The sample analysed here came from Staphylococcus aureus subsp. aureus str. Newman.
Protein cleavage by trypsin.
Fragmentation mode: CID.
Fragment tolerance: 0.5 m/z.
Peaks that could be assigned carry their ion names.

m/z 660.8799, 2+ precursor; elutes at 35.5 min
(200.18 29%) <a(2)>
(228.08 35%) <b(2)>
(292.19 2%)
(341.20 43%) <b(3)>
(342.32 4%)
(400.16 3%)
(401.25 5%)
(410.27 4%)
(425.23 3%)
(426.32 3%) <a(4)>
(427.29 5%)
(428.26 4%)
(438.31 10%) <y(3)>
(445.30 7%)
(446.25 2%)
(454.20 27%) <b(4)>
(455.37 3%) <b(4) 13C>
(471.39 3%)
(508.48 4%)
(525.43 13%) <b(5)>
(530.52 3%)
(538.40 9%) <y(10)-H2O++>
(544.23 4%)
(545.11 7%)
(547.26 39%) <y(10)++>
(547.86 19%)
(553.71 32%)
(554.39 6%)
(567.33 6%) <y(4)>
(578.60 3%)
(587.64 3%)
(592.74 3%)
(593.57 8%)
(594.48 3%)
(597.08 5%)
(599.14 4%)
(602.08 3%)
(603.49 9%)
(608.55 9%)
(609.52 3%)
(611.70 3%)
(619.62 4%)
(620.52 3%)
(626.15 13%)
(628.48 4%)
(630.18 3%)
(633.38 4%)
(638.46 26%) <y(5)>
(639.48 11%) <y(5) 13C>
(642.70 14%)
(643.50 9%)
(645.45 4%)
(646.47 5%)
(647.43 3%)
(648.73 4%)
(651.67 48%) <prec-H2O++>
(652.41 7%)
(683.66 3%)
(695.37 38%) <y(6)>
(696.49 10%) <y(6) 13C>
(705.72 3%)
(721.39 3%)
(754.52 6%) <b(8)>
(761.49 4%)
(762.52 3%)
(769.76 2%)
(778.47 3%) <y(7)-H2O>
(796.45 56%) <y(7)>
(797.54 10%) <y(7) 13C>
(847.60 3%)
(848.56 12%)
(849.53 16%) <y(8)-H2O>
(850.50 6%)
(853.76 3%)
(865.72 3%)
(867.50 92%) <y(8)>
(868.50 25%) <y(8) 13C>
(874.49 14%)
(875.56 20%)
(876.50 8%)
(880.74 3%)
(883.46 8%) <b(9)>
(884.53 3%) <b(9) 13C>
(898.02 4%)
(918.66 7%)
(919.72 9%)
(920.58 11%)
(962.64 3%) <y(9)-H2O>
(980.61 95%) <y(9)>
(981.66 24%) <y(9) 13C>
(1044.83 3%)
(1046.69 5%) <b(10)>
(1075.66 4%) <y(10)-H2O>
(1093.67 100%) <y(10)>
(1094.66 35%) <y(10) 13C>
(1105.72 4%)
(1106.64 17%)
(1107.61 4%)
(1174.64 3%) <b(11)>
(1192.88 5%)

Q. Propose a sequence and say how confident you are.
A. [Carbamidomethyl]-AVIIATGAEYKK, 0.85